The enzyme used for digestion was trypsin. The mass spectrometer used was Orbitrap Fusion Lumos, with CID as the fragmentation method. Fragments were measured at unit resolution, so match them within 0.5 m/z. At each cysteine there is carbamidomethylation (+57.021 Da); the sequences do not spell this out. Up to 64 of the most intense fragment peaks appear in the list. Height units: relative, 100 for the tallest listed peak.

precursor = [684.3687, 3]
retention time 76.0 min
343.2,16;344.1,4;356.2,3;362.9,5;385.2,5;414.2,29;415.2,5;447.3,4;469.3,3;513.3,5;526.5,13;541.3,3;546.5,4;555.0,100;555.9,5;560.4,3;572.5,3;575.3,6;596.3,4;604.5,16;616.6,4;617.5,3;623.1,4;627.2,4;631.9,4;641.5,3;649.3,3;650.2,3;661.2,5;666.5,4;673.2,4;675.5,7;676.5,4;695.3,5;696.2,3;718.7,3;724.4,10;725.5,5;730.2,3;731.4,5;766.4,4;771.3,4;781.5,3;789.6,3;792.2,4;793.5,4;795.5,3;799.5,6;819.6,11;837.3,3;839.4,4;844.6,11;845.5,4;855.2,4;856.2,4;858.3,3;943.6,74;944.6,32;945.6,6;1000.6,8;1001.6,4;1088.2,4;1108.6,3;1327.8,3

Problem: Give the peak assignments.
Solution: y3+ = 343.2, b3+ = 356.2, y4+ = 414.2, y4+ iso1 = 415.2, b4+ = 469.3, y5+ = 513.3, y10++ = 526.5, y11++ = 555.0, y12++ = 604.5, y7+ = 724.4, y7+ iso1 = 725.5, b6+ = 731.4, b15++ = 819.6, y8+ = 839.4, b7+ = 844.6, b7+ iso1 = 845.5, b8+ = 943.6, b8+ iso1 = 944.6, b9+ = 1000.6, b9+ iso1 = 1001.6, y11+ = 1108.6, b12+ = 1327.8

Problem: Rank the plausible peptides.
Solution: LLELFDLVGPDDPNVAPAR
Conf.: almost certain
Alternatives: n/a